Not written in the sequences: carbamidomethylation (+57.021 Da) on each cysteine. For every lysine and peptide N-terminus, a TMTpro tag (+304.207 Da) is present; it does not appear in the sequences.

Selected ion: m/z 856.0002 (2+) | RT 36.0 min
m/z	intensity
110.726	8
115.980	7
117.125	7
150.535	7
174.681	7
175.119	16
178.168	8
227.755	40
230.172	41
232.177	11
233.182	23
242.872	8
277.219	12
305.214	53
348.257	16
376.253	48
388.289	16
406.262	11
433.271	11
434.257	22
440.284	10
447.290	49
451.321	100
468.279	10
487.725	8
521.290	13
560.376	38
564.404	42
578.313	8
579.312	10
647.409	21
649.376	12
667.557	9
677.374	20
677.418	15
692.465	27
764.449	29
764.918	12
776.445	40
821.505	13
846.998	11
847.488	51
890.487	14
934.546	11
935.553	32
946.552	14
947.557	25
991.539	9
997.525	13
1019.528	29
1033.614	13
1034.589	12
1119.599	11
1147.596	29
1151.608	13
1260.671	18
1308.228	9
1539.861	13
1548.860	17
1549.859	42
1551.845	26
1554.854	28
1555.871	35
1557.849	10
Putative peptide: AALSENEQLK [99%]
Elemental formula: C62[13C]14H129N15[15N]4O24 | Backbone bonds with an ion: 9 of 9 | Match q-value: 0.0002 | Protein: Cyclic AMP-dependent transcription factor ATF-6 alpha (ATF6, P18850) | Position in protein: 340-349 | Protein's organism: Homo sapiens
Fragment ions: 451.321 y1 | 305.214 cleaved tag | 847.488 p-17(2+) | 447.290 b2 | 376.253 b1 | 564.404 y2 | 776.445 b5 | 560.376 b3 | 935.553 y5 | 1147.596 b8 | 1019.528 b7 | 692.465 y3 | 647.409 b4 | 1260.671 b9 | 348.257 a1 | 890.487 b6 | 821.505 y4 | 1151.608 y7 | 1119.599 a8 | 846.998 p-18(2+) | 468.279 y5(2+) | 991.539 a7
Probable co-eluting peptide: ESGVVAVSPEK, 2+, precursor 855.50. Ions: 521.290 b2 | 578.313 b3 | 677.418 y3 | 764.449 y4 | 946.552 b7

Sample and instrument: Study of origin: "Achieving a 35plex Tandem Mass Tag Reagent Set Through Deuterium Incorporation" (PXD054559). The biological source of the sample is Homo sapiens. Sample conditions: material: cells. Enzyme used for proteolysis: trypsin. Fragmentation was done with HCD.